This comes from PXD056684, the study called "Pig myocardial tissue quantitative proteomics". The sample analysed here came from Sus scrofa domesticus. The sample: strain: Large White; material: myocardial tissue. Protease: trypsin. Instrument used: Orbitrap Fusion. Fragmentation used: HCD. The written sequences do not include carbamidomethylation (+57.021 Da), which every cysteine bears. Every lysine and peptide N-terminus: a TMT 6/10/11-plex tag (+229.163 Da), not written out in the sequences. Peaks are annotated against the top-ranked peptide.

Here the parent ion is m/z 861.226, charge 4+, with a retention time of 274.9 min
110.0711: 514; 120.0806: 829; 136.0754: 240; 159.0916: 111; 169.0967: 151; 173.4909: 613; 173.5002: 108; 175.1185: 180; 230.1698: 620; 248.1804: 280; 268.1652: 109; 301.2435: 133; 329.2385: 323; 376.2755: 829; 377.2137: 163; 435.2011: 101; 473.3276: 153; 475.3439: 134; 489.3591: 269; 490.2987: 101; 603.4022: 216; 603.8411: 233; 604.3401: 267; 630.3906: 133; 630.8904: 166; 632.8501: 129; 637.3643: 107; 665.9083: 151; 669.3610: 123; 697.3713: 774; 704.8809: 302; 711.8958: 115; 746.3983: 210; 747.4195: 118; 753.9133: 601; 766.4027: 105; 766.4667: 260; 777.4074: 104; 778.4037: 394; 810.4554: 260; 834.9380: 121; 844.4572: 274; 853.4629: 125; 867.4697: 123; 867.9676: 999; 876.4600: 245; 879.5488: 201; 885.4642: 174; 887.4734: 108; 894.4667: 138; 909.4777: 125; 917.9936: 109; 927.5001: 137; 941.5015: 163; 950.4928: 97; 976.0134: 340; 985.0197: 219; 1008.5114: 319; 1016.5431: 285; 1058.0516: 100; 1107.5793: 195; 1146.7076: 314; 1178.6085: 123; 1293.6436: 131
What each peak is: y1 +K = 376.2755, y2 +L = 489.3591, y3 +N = 603.4022, y4 +Y = 766.4667, y5 +L = 879.5488, y8 +PAV = 1146.7076, b6++ = 603.8411, b7++ +M = 669.3610, b8++ +A = 704.8809, b9++ +M[Oxidation] = 778.4037, b10++ +L = 834.9380, b11++ +T = 885.4642, b11-H2O++ = 876.4600, b12-NH3++ = 950.4928, PAV internal = 268.1652, HEPA internal = 435.2011, Imm-H = 110.0711, Imm-F = 120.0806, Imm-Y = 136.0754, whole tag = 230.1698, b6++ 13C = 604.3401
Suggested sequence: FDKIEDMAM[Oxidation]LTFLHEPAVLYNLK
ID confidence: 98%
Competing matches: none in contention
Modifications: oxidation on M9
Elemental formula: C151[13C]12H256N31[15N]3O42S2
Matched intensity: 41%
Bonds covered: 12 of 22
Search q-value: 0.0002